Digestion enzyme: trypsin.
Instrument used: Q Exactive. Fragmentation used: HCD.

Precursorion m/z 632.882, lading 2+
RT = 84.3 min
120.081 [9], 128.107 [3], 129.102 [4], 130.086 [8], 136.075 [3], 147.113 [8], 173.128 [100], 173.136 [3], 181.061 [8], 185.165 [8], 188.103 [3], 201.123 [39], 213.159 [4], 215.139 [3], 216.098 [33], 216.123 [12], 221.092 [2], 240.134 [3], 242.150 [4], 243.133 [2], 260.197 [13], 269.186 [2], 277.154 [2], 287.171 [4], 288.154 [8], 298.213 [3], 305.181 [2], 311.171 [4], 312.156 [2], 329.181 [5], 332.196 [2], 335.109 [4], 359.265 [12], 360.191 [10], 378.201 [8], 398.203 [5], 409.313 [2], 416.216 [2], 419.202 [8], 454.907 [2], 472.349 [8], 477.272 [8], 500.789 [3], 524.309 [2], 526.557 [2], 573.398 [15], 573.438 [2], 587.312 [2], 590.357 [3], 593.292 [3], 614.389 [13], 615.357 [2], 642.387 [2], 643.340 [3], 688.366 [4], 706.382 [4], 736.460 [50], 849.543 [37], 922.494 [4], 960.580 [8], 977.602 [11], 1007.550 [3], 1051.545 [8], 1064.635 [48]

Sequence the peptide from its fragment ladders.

The 2+ precursor ion, m/z 632.882, has neutral mass 1263.749 Da.

y series, C-terminal end first, starting from the mass of water plus a proton (19.018):
y1 147.113: +128.095 = K
y2 260.197: +113.084 = L/I
y3 359.265: +99.068 = V
y4 472.349: +113.084 = L/I
y5 573.398: +101.049 = T
y6 736.460: +163.062 = Y
y7 849.543: +113.083 = L/I
y8 977.602: +128.059 = Q
y9 1064.635: +87.033 = S
Between the last y ion and the whole peptide (MH+): 200.12 = possibly L/I + S, or T + V

b ladder, starting at 1.007 for a proton, read from the N-terminus:
b2 201.123: +200.116 = possibly L/I + S, or T + V
b3 288.154: +87.031 = S
b4 416.216: +128.062 = Q

That gives <200.116>SQLYTLVLK; these steps do not settle the rest. Each L may be isoleucine.

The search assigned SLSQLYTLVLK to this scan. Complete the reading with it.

SL weighs 200.116, for the gap of 200.116.
Calculated mass 1263.744 Da; observed 1263.749 Da.

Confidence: very strong, 99%
Ion assignments: 129.102: y1-H2O; 130.086: y1-NH3; 136.075: Imm-Y; 147.113: y1; 173.128: a2; 185.165: int. LV-CO; 188.103: int. SQ-CO; 201.123: b2; 213.159: int. LV; 215.139: int. TL; 216.098: int. SQ; 242.150: int. QL; 260.197: y2; 277.154: int. LY; 288.154: b3; 311.171: int. LSQ-H2O; 329.181: int. LSQ; 359.265: y3; 360.191: int. LYT-H2O; 378.201: int. LYT; 398.203: b4-H2O; 416.216: b4; 472.349: y4; 477.272: int. YTLV; 524.309: y9-NH3²⁺; 573.398: y5; 736.460: y6; 849.543: y7; 960.580: y8-NH3; 977.602: y8; 1064.635: y9